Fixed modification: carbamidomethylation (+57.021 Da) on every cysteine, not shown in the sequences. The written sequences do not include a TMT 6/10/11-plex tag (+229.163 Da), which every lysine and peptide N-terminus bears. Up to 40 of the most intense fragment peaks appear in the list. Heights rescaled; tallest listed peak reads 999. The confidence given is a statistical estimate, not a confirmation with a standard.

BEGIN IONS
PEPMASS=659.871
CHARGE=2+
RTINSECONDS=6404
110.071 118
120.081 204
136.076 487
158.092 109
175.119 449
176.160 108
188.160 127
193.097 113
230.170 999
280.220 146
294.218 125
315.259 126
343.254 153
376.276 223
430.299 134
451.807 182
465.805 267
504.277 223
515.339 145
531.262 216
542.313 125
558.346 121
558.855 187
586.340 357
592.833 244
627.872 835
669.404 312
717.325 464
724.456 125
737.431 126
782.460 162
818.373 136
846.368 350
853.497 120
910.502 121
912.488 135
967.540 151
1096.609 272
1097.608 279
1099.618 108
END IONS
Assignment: LQDM(ox)LANLR [0.85]; or something else [0.15]
Modified residues: oxidation on M4 | Chemical formula: C53[13C]4H100N15[15N]O17S | Intensity explained: 43% | Backbone bonds with an ion: 3 of 8 | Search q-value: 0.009 | Order not shown by the fragments: Q2-D3, M4-L8
Fragment ions: [(175.119, "y_1"), (343.254, "b_1"), (586.340, "b_3"), (158.092, "y_1-NH3"), (669.404, "y_6-CH4SO"), (912.488, "y_8-CH4SO"), (782.460, "b_5-CH4SO"), (853.497, "b_6-CH4SO"), (967.540, "b_7-CH4SO"), (315.259, "a_1"), (558.346, "a_3"), (627.872, "p-CH4SO++"), (230.170, "cleaved tag")]

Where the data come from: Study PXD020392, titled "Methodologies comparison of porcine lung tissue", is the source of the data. Sample from Sus scrofa domesticus. Recorded for this sample: material: lung tissue; tmt mix: control and hydrogen sulfide inhalation lung samples; fraction: fraction 4. Enzymatic digestion was performed using trypsin. Note that the data were acquired on Orbitrap Fusion Lumos with HCD fragmentation.